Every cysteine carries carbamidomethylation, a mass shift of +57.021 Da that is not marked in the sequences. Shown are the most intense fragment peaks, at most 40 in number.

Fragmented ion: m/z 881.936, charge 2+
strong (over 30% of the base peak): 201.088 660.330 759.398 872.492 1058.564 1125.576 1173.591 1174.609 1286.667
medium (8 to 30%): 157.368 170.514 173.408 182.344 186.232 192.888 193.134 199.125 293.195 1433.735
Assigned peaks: 660.33 is y5; 759.40 is y6; 872.49 is y7; 1058.56 is y8; 1173.59 is y9; 1286.67 is y10; 1433.74 is y11; 201.09 is b2
Proposed sequence: AEEFLDWLVEQVER - 99%
PTMs: none; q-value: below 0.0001; Protein's organism: Ferrimicrobium acidiphilum; Order not shown by the fragments: A1-E2, E10-R14

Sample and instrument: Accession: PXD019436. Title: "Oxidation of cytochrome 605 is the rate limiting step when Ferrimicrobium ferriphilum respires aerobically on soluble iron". The sample was obtained from Ferrimicrobium acidiphilum DSM 19497. Experimental condition: strain: DSM 19497; material: cells. Proteolysis was carried out with trypsin. Recorded with HCD fragmentation (instrument: Orbitrap Fusion).